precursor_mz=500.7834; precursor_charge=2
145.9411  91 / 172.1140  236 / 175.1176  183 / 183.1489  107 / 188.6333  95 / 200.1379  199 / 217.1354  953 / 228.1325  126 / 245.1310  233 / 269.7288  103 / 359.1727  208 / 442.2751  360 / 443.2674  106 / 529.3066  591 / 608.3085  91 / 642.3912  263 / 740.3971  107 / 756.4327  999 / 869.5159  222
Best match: MLNLSPVAR 99%
Modified residues: none
Elemental formula: C43H77N13O12S
Precursor mass error: -1.3 ppm
Share of listed intensity explained: 82%
Bond coverage: 6 of 8
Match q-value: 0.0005
Observed mass: 999.552 Da
Order taken from the database: P6-A8
Peaks accounted for: 175.12 = y1; 442.28 = y4; 529.31 = y5; 642.39 = y6; 756.43 = y7; 869.52 = y8; 245.13 = b2; 359.17 = b3; 217.14 = a2; 200.14 = internal LN-CO; 228.13 = internal LN

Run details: Proteins were cut into peptides with trypsin. Acquired on Orbitrap Exploris 480 with HCD.